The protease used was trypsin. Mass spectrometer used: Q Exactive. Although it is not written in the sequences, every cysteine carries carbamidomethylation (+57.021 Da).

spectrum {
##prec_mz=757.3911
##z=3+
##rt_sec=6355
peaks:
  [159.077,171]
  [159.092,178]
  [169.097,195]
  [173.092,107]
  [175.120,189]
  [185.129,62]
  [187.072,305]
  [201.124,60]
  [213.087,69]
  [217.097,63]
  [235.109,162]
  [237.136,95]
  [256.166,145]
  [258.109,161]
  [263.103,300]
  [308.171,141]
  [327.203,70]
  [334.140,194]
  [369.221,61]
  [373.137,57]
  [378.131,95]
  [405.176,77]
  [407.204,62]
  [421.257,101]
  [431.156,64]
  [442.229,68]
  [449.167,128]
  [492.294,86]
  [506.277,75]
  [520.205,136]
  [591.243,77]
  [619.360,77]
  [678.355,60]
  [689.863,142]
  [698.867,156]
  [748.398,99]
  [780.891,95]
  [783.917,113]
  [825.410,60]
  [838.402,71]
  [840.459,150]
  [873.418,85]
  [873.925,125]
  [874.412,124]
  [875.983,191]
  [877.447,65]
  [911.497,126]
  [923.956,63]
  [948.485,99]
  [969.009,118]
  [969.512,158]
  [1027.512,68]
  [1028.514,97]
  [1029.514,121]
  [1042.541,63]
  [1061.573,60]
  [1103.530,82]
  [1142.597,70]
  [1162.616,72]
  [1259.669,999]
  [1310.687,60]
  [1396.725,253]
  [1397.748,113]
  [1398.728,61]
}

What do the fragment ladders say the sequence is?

For the precursor at m/z 757.3911 in charge state 3+, the neutral mass is 2269.151 Da.

y ladder as read from the C-terminus, with water plus a proton (19.018) as the base:
y1 175.120: +156.102 = R
y3 407.204: +232.084 = possibly M + T (order not shown)
y4 506.277: +99.073 = V
y5 619.360: +113.083 = L/I
y6 748.398: +129.038 = E
y7 877.447: +129.049 = E
y8 948.485: +71.038 = A
y9 1061.573: +113.088 = L/I
y10 1162.616: +101.043 = T
y11 1259.669: +97.053 = P
y12 1396.725: +137.056 = H
Subtract the last y ion from the whole peptide (MH+): 873.43 = a stretch that the mass alone does not identify

b ions: N-terminus first, starting mass one proton (1.007):
b(n) 187.072: +186.065 = possibly W, or A + D, or E + G (order not shown)
b(n) 334.140: +147.068 = F
b(n) 449.167: +115.027 = D
b(n) 520.205: +71.038 = A
b(n) 591.243: +71.038 = A

Between the cleavages of b 591.243 and y 1396.725, by the precursor mass: 283.20 = a stretch that the mass alone does not identify

These singly charged ions give only part of the sequence: (186.065 Da)FDAA(283.20 Da)HPTLAEELV(232.084 Da)R. L is written for L/I.

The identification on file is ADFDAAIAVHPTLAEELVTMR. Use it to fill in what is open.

186.065 = AD (calculated 186.064)
283.20 = IAV (calculated 283.190)
232.084 = TM (calculated 232.088)
The peptide's calculated mass is 2269.141 Da.

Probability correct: 0.99
Annotated peaks:
- 175.120: y(1) +R
- 407.204: y(3) +TM
- 506.277: y(4) +V
- 619.360: y(5) +L
- 748.398: y(6) +E
- 877.447: y(7) +E
- 948.485: y(8) +A
- 1061.573: y(9) +L
- 1162.616: y(10) +T
- 1259.669: y(11) +P
- 1396.725: y(12) +H
- 698.867: y(12)^2
- 783.917: y(14)^2 +AV
- 840.459: y(15)^2 +I
- 875.983: y(16)^2 +A
- 911.497: y(17)^2 +A
- 969.009: y(18)^2 +D
- 1042.541: y(19)^2 +F
- 187.072: b(2) +AD
- 334.140: b(3) +F
- 449.167: b(4) +D
- 520.205: b(5) +A
- 591.243: b(6) +A
- 689.863: y(12)-H2O^2
- 431.156: b(4)-H2O
- 159.077: a(2)
- 185.129: int AI
- 201.124: int VT
- 235.109: int DF-CO
- 237.136: int VH
- 256.166: int AAI
- 258.109: int DAA
- 263.103: int DF
- 308.171: int AVH
- 327.203: int AAIA
- 378.131: int DFD
- 405.176: int FDAA
- 421.257: int IAVH
- 969.512: y(18)^2+i